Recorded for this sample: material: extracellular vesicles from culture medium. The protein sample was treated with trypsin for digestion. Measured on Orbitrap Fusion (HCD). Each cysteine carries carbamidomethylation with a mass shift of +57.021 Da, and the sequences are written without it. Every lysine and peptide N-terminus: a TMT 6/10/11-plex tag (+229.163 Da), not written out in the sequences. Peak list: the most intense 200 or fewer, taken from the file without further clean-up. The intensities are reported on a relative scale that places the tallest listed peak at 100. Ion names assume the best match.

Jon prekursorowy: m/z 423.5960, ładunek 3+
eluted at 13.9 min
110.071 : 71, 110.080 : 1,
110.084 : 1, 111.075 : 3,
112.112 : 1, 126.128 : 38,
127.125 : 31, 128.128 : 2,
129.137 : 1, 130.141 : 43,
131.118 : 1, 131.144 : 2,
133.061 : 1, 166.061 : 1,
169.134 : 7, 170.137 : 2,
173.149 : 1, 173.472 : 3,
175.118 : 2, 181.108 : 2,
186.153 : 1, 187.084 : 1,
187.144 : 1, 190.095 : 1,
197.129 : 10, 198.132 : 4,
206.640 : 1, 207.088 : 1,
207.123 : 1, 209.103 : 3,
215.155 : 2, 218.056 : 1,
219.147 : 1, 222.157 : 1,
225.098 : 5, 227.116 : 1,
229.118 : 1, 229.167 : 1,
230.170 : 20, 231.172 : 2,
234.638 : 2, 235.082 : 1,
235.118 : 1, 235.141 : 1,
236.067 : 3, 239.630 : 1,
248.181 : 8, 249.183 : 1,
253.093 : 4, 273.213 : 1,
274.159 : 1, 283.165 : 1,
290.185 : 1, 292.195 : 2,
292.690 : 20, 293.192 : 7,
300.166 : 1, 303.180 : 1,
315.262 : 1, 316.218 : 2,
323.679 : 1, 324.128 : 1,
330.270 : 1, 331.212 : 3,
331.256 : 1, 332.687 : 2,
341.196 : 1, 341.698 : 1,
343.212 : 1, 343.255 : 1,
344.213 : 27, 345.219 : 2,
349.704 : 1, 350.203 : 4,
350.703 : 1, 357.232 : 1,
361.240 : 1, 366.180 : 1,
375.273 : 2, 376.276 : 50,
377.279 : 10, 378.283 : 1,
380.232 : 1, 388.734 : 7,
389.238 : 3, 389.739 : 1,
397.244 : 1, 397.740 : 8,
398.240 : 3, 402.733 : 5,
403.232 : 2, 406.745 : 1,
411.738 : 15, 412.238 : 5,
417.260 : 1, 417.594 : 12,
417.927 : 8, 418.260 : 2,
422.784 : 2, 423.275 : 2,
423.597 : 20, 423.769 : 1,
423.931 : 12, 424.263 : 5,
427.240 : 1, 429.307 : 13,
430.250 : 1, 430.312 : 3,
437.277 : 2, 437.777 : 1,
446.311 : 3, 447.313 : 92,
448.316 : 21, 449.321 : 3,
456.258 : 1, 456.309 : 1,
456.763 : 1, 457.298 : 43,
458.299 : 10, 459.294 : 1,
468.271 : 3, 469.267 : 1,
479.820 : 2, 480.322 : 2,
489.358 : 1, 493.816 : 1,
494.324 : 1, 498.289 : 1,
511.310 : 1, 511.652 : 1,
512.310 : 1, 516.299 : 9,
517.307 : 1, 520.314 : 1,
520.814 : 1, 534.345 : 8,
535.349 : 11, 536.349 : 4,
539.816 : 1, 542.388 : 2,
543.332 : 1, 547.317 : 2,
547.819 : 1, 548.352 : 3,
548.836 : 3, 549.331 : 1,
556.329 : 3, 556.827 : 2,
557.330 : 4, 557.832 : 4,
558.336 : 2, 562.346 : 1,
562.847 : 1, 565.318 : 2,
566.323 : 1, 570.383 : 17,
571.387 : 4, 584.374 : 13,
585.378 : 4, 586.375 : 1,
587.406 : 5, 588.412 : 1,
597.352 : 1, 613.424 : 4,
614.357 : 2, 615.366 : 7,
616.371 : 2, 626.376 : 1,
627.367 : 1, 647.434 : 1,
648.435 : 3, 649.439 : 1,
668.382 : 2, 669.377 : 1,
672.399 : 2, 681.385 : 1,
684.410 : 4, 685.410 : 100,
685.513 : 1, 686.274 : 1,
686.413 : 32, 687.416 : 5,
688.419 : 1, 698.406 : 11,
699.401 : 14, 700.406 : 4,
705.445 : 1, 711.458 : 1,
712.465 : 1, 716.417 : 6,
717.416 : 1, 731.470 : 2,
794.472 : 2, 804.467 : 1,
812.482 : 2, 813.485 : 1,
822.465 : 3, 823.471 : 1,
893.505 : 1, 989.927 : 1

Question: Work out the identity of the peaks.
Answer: 110.07 is immonium H | 111.08 is immonium H M+1 | 126.13 is tag reporter | 127.13 is tag reporter | 128.13 is tag reporter | 129.14 is tag reporter | 130.14 is tag reporter | 131.14 is tag reporter | 181.11 is internal HA-28 | 209.10 is internal HA | 225.10 is internal DH-28 | 229.12 is internal LD | 230.17 is whole tag | 231.17 is whole tag M+1 | 253.09 is internal DH | 292.69 is y3(2+) | 293.19 is y3(2+) M+1 | 316.22 is a1 | 324.13 is internal DHA | 341.20 is y4-18(2+) | 344.21 is b1 | 345.22 is b1 M+1 | 350.20 is y4(2+) | 350.70 is y4(2+) M+1 | 366.18 is internal LDH | 376.28 is y1 | 377.28 is y1 M+1 | 378.28 is y1 M+2 | 397.74 is y5-18(2+) | 398.24 is y5-18(2+) M+1 | 402.73 is b5-18(2+) | 403.23 is b5-18(2+) M+1 | 406.75 is y5(2+) | 411.74 is b5(2+) | 412.24 is b5(2+) M+1 | 417.59 is precursor-18(3+) | 417.93 is precursor-18(3+) M+1 | 418.26 is precursor-18(3+) M+2 | 423.60 is precursor(3+) | 423.93 is precursor(3+) M+1 | 424.26 is precursor(3+) M+2 | 429.31 is a2 | 430.31 is a2 M+1 | 447.31 is y2 | 448.32 is y2 M+1 | 449.32 is y2 M+2 | 457.30 is b2 | 458.30 is b2 M+1 | 542.39 is a3 | 570.38 is b3 | 571.39 is b3 M+1 | 584.37 is y3 | 585.38 is y3 M+1 | 668.38 is b4-17 | 681.39 is y4-18 | 685.41 is b4 | 686.41 is b4 M+1 | 687.42 is b4 M+2 | 688.42 is b4 M+3 | 699.40 is y4 | 700.41 is y4 M+1 | 794.47 is y5-18 | 812.48 is y5 | 813.49 is y5 M+1 | 822.47 is b5 | 823.47 is b5 M+1 | 893.51 is b6

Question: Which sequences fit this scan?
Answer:
1) NILDHAK (99%)

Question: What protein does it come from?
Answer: UDP-glucose 6-dehydrogenase (CHLRE_06g278185v5, A8J914), residues 448 to 454; it is shared, with other genes numbering 1.

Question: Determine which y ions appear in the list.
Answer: y1, y2, y3, y4 and y5.